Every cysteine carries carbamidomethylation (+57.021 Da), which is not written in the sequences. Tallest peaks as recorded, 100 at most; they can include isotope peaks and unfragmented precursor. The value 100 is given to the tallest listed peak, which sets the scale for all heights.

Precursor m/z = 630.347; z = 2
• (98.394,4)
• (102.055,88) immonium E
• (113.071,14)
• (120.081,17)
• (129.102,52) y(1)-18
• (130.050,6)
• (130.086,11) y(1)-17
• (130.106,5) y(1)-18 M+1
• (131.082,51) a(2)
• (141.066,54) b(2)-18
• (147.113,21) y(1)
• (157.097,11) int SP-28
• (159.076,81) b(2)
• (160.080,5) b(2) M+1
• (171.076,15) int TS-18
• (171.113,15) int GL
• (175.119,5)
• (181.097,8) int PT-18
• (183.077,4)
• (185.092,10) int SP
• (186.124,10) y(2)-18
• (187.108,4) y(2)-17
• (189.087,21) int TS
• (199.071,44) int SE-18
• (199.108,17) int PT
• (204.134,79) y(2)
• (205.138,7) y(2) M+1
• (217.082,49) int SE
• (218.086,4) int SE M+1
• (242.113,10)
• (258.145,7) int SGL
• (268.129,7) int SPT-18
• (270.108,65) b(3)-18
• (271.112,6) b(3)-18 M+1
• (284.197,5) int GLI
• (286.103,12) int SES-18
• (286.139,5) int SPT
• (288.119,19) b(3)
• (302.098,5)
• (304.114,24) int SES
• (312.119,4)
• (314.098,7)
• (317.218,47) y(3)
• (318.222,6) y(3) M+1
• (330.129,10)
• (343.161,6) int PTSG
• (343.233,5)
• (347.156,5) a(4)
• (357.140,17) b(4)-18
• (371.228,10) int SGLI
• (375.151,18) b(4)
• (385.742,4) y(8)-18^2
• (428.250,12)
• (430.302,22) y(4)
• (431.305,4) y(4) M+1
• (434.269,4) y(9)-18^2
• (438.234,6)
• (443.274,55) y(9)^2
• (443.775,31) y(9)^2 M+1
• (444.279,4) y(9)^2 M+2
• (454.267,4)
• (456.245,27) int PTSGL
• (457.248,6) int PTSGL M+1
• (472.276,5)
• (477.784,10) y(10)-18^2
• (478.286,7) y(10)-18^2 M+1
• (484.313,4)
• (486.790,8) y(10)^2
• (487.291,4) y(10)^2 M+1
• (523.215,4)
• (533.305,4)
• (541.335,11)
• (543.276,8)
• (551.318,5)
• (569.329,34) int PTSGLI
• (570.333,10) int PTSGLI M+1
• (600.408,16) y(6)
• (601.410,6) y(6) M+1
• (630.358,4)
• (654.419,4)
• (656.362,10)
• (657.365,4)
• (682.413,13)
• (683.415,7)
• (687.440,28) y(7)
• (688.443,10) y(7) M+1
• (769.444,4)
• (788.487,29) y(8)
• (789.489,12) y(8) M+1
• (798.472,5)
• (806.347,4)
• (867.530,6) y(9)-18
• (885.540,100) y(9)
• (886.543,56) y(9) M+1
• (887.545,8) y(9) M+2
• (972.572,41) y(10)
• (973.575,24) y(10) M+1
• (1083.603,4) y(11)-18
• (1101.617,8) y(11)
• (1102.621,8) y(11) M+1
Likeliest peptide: ASESPTSGLIIGK
Probability correct: 99%
Other possibilities: none
Mods: none | Molecular formula: C54H94N14O20 | Explained intensity: 88% | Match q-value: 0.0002 | Protein match: Aminotransferase class V (TEPIRE1_1470, F4LUX8) | Position in protein: 292-304 | Taxon: Tepidanaerobacter acetatoxydans | Observed mass: 1258.679 Da | Order taken from the database: A1-S2, G8-L9

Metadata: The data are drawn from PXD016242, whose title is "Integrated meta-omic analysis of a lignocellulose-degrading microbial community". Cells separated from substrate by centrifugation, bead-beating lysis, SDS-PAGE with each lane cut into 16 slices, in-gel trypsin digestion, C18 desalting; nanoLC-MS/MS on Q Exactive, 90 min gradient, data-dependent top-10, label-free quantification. Experimental condition: organism: SEM1b microbial consortium (Ruminiclostridium thermocellum, Coprothermobacter proteolyticus, Methanothermobacter thermautotrophicus and others); material: cells from culture; medium: spruce cellulose medium; time: 23 h. Digestion was done with trypsin. The instrument was Q Exactive, and the fragmentation method was HCD.